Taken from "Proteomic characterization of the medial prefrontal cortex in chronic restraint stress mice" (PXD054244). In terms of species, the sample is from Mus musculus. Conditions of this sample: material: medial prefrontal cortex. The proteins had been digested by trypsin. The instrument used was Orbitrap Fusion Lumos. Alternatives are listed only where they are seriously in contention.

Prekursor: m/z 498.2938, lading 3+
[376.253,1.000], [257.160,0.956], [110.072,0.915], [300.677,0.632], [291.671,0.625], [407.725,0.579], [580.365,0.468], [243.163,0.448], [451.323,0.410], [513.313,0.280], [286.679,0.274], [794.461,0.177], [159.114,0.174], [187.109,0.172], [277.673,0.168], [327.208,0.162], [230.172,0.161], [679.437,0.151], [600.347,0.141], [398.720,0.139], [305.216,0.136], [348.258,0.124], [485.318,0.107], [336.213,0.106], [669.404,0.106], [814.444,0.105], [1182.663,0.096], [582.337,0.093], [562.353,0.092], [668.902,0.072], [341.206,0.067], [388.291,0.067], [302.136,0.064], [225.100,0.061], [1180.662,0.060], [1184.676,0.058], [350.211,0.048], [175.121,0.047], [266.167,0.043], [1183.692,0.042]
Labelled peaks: 451.323 y1+ +K(+304.21), 580.365 y2+ +E, 679.437 y3+ +V, 794.461 y4+ +D, 376.253 b1+ +(+304.21)-A, 513.313 b2+ +H, 257.160 b2++, 600.347 b3+ +S, 300.677 b3++, 350.211 b4++ +V, 814.444 b5+ +D, 407.725 b5++, 562.353 y2-H2O+, 582.337 b3-H2O+, 291.671 b3-H2O++, 341.206 b4-H2O++, 398.720 b5-H2O++, 348.258 a1+, 485.318 a2+, 159.114 internal SV-CO, 187.109 internal SV, 225.100 internal HS, 302.136 internal SVD, 110.072 imm. H, 305.216 whole tag
Top candidate: (+304.21)-AHSVDVEK(+304.21), secure
Elemental formula: C53[13C]14H111N13[15N]4O20
Share of listed intensity explained: 80%
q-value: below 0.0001
Protein: Centriole, cilia and spindle-associated protein (Ccsap, Q8QZT2)
Location: 220-227
Stretches of unproven order: none